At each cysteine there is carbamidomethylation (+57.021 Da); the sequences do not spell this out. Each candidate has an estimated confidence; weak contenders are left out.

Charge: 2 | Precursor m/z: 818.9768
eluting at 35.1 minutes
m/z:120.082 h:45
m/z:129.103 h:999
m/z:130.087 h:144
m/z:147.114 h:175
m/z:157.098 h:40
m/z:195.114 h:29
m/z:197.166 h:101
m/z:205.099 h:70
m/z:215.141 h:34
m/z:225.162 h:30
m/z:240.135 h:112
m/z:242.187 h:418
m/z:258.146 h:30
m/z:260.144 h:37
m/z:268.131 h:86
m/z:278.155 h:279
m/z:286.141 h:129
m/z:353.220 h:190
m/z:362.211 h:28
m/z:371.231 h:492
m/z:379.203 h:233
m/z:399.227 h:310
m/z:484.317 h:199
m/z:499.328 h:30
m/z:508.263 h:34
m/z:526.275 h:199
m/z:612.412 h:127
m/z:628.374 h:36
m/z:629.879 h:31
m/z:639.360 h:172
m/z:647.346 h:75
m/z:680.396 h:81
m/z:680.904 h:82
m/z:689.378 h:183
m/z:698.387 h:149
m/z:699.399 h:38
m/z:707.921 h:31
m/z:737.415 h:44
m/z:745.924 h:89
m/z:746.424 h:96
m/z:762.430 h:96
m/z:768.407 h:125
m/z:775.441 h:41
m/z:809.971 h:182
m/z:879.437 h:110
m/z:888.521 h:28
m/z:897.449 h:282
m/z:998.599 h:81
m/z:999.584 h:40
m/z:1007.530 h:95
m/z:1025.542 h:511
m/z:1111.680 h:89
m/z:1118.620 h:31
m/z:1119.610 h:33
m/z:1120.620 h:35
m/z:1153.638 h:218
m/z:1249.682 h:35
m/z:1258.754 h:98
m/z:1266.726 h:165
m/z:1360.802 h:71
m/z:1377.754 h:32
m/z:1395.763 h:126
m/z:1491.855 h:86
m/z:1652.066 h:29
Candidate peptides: {"LKELKKEELFTMK": "99%"}
Elemental formula: C75H129N17O21S
Intensity explained: 84%
Backbone bonds with an ion: 12 of 12
Protein match: PDZ domain-containing protein GIPC2 (GIPC2, Q8TF65)
Residues: 182-194
Observed mass: 1635.939 Da
Order not shown by the fragments: none
Fragment assignments: imm. F (120.082), y1-H2O (129.103), y1-NH3 (130.087), y1 (147.114), b2-NH3 (225.162), int. KE-H2O (240.135), b2 (242.187), int. KE (258.146), y2-H2O (260.144), y2 (278.155), b3-H2O (353.220), int. LFT (362.211), b3 (371.231), y3 (379.203), b4 (484.317), int. KELK (499.328), y4-H2O (508.263), y4 (526.275), b5 (612.412), b10^2+ (629.879), y5 (639.360), b11^2+ (680.396), b11^2+ isotope (680.904), y11-H2O^2+ (689.378), y11^2+ (698.387), b12-NH3^2+ (737.415), b12^2+ (745.924), b12^2+ isotope (746.424), y12^2+ (762.430), y6 (768.407), prec-H2O^2+ (809.971), y7-H2O (879.437), y7 (897.449), b8 (998.599), y8-H2O (1007.530), y8 (1025.542), b9 (1111.680), y9 (1153.638), y10-NH3 (1249.682), b10 (1258.754), y10 (1266.726), y11-H2O (1377.754), y11 (1395.763)

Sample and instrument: Sample origin: Homo sapiens. Proteins were cut into peptides with trypsin. Fragmentation = HCD.